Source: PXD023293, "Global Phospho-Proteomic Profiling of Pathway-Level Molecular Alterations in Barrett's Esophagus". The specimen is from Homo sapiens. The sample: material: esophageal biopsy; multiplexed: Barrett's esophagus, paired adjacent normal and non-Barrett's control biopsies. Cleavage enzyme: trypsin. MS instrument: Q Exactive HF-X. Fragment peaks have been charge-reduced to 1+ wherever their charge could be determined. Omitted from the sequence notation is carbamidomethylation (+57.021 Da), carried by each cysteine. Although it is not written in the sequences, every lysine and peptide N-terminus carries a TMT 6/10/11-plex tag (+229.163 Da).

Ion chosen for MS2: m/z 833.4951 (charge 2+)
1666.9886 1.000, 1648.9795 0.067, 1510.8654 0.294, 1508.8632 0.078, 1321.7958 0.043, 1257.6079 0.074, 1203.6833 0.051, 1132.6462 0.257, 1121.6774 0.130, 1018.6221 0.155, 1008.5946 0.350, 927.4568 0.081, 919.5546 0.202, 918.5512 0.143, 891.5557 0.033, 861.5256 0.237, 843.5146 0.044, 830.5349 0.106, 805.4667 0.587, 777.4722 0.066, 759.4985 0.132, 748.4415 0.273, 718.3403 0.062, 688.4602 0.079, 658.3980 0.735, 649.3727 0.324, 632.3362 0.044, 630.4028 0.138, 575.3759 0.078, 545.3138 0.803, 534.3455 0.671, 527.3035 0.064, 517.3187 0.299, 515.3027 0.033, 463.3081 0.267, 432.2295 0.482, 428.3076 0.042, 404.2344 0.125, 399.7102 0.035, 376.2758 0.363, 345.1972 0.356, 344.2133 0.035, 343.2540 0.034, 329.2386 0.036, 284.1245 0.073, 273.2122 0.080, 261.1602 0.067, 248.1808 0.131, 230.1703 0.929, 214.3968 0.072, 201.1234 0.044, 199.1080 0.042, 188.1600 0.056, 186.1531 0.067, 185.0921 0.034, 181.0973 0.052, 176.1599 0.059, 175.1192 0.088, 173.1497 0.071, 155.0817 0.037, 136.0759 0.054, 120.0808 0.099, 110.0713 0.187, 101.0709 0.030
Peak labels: 376.2758: y1, 463.3081: y2, 534.3455: y3, 649.3727: y4, 748.4415: y5, 861.5256: y6, 1008.5946: y7, 1121.6774: y8, 1321.7958: y10, 345.1972: b1, 432.2295: b2, 545.3138: b3, 658.3980: b4, 805.4667: b5, 918.5512: b6, 1132.6462: b8, 1203.6833: b9, 843.5146: y6-H2O, 527.3035: b3-H2O, 404.2344: a2, 517.3187: a3, 630.4028: a4, 777.4722: a5, 201.1234: int. SL, 261.1602: int. IF, 120.0808: Imm-F, 230.1703: tag ion
Rank 1: DSLIFLVDASK
P(correct): 99%
Modifications: only the fixed ones
Molecular formula: C71[13C]8H130N14[15N]2O22
Calculated monoisotopic mass: 1664.9755 Da
Precursor error: +0.1 ppm
Intensity explained: 67%
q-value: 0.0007
Taxon: Homo sapiens